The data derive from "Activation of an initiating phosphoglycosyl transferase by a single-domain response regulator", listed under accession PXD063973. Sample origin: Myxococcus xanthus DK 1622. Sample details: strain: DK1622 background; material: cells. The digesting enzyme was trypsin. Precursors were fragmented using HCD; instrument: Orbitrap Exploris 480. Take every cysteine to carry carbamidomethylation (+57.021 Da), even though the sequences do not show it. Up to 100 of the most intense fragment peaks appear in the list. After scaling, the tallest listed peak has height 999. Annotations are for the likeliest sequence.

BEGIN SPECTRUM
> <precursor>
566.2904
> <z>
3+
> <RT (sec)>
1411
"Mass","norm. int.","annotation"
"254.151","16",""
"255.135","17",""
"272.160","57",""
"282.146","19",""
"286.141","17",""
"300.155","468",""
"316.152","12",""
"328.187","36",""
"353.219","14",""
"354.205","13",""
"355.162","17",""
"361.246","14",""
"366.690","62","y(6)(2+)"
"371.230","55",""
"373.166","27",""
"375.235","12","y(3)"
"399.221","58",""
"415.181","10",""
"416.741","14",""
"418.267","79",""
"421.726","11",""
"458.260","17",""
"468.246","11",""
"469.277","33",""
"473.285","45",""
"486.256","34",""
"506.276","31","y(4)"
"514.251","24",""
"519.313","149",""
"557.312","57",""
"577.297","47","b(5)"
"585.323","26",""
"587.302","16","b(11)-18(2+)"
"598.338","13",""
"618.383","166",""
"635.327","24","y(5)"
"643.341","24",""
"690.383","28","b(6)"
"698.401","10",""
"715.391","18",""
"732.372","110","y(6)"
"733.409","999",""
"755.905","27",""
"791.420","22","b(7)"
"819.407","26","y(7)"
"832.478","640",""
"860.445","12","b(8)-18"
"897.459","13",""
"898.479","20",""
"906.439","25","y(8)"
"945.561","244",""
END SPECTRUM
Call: KYADVLTSSPEMSLR
Confidence in the match: highly likely
Modified residues: none
Intensity explained: 11%
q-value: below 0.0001
Taxon: Myxococcus xanthus
Measured neutral mass: 1695.849 Da
Probable second peptide in the scan: GELVDVTGITK [z=2] - 300.155 b(3), 361.246 y(3), 399.221 b(4), 418.267 y(4), 514.251 b(5), 519.313 y(5), 618.383 y(6), 733.409 y(7), 832.478 y(8), 945.561 y(9)